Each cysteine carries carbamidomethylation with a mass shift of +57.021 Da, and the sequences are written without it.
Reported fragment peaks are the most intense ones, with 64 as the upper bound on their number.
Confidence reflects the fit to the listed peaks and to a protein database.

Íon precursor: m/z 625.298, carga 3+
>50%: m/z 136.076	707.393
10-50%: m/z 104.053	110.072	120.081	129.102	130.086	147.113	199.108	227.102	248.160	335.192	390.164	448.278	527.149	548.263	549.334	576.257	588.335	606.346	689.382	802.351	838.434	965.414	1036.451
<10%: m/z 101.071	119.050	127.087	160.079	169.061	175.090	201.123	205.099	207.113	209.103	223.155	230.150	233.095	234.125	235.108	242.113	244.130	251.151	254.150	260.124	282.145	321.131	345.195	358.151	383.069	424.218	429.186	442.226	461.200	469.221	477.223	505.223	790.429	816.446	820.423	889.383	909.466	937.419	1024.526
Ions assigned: 136.076 [immonium Y], 707.393 [y7], 110.072 [immonium H], 606.346 [y6], 335.192 [y3], 120.081 [immonium F], 576.257 [b5], 104.053 [immonium M], 227.102 [int. PE], 147.113 [y1], 129.102 [y1-H2O], 838.434 [y8], 248.160 [y2], 802.351 [b7], 199.108 [int. PE-CO], 1036.451 [b9], 965.414 [b8], 130.086 [y1-NH3], 448.278 [y4], 689.382 [y7-H2O], 548.263 [a5], 588.335 [y6-H2O], 390.164 [int. PEY], 505.223 [b4], 429.186 [int. GYHA], 469.221 [int. YHAP], 242.113 [int. TGT-H2O], 461.200 [int. APEY], 909.466 [y9], 207.113 [int. YA-CO], 260.124 [int. TGT], 209.103 [int. HA], 230.150 [y2-H2O], 820.423 [y8-H2O], 937.419 [a8], 358.151 [int. GYH], 345.195 [y7-H2O(2+)], 477.223 [a4], 233.095 [int. MT], 205.099 [b2], 235.108 [int. YA], 201.123 [int. LS]
Peptide matches:
  FGYHAPEYAMTGTLSTK (prob. 0.99)
Formula: C85H124N20O26S
Theoretical neutral mass: 1872.8716 Da
Bond coverage: 12 of 16
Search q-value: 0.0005
Taxon: Arabidopsis thaliana
Order not shown by the fragments: F1-G2, Y3-H4, P6-E7, G12-T13

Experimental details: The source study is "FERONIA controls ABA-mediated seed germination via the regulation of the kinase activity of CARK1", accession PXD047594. Species sampled: Arabidopsis thaliana. The sample: material: immunoprecipitated protein; extract: immunoprecipitation, tryptic digest. Enzyme: trypsin. Note that the data were acquired on Q Exactive HF with HCD fragmentation.